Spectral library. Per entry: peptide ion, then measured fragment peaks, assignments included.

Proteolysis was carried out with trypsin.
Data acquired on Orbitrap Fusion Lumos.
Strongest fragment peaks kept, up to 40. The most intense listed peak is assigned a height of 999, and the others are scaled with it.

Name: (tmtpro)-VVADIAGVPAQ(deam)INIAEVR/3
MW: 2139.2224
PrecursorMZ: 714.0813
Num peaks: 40
169.097 68 PA internal
175.119 49 y1
226.813 164
226.829 204
274.187 100 y2
298.139 109 PAQ(deam) internal
345.212 64
376.289 40 a1
378.750 35
401.753 139
403.229 32 y3
404.283 153 b1
437.272 57
451.321 76
465.782 50
474.265 70 y4
477.015 39
503.352 132 b2
525.265 59 PAQ(deam)IN internal
548.373 222
556.309 100 y10^2
574.390 88 b3
587.350 52 y5
634.236 37
635.237 47
661.457 32
688.413 35
689.414 963 b4
701.393 167 y6
766.274 42
802.500 177 b5
814.478 163 y7
873.536 118 b6
900.482 34
930.558 448 b7
943.521 111 y8
1014.555 186 y9
1029.621 72 b8
1111.608 999 y10
1267.703 66 y12
P(correct): 99%

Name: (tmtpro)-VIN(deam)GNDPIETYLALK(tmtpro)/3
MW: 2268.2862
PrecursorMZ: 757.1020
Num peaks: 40
136.075 138 immonium Y
183.149 123 PI-CO internal
211.144 92 PI internal
213.087 54 DP internal
226.822 911
273.072 76
340.186 136 PIE internal
388.288 84
404.282 189 b1
409.240 142
423.222 229
451.319 799 y1
458.151 166
459.745 147
499.760 90
508.271 615
517.366 160 b2
531.300 60
564.402 415 y2
564.816 68
566.341 53
621.212 53
632.393 136 b3
635.438 430 y3
670.851 62
688.906 98
689.410 122 b4
736.447 62
748.522 235 y4
779.457 117
785.393 62
803.460 155 b5
817.474 63
892.544 56
900.467 89 b6-H2O
916.438 65
918.482 999 b6
1128.615 124 b8
1162.512 57
1340.699 119 b10-H2O
P(correct): 99%